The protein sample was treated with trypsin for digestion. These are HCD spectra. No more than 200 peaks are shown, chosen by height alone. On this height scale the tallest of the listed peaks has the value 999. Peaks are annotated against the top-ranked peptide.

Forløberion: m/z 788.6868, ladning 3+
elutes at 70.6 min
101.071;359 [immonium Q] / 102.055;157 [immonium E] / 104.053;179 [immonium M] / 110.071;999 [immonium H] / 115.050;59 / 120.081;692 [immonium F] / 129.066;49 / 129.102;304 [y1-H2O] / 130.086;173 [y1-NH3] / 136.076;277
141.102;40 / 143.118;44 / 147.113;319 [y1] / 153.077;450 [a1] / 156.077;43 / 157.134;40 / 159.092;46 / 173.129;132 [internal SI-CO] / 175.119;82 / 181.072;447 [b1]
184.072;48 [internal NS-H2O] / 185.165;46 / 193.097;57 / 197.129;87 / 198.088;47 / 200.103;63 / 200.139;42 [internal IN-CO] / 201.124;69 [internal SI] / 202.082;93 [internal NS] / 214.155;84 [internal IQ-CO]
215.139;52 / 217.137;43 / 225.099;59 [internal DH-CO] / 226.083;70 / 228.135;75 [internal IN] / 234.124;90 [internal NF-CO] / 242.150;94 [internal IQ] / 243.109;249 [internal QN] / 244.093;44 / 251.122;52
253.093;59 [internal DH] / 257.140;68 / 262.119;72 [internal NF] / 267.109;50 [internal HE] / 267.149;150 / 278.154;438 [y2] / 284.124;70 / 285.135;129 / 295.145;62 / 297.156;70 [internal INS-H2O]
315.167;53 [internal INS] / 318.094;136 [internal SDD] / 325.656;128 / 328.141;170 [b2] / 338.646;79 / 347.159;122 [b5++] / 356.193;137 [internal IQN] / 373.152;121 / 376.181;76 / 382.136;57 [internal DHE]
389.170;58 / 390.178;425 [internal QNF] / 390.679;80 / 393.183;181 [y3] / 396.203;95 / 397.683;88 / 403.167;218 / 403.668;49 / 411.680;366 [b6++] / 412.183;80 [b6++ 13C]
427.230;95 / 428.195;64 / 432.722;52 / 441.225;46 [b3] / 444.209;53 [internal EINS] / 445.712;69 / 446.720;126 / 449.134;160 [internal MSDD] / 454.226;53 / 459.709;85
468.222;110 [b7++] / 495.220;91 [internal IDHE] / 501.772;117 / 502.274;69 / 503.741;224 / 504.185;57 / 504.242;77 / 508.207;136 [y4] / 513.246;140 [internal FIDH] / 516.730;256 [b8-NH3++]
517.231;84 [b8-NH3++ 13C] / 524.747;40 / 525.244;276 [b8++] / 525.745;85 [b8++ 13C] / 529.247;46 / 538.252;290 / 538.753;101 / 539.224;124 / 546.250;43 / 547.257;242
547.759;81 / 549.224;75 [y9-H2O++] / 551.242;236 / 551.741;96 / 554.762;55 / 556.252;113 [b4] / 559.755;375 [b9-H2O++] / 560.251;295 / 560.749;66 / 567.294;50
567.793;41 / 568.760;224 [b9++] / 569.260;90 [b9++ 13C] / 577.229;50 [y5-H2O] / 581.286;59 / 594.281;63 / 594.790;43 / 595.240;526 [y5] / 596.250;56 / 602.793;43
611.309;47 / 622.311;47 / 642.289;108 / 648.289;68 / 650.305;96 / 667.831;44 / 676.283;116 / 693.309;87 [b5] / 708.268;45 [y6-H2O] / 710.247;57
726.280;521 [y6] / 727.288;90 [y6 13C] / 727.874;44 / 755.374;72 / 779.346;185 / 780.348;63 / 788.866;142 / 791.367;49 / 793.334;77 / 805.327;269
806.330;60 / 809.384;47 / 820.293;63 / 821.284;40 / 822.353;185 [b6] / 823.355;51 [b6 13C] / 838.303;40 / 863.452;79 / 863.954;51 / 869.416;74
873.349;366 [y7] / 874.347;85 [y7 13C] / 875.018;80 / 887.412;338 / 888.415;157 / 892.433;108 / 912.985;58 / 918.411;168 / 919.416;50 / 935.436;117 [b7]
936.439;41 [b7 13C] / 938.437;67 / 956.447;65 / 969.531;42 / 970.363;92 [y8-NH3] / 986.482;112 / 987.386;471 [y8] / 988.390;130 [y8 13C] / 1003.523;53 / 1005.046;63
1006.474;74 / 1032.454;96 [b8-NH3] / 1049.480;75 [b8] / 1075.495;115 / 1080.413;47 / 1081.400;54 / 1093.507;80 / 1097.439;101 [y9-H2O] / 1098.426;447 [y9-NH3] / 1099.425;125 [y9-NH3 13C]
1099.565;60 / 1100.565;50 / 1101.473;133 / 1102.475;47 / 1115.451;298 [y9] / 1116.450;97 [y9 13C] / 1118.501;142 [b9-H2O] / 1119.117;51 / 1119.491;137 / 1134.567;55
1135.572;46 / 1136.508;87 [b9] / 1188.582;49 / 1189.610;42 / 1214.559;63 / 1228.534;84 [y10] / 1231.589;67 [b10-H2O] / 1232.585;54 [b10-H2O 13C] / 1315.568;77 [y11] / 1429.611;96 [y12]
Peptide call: [Carbamyl]-HFIDHEINSIQNFMSDDMK
Match probability: 0.80
Other possibilities: none in contention
Neutral mass: 2363.039 Da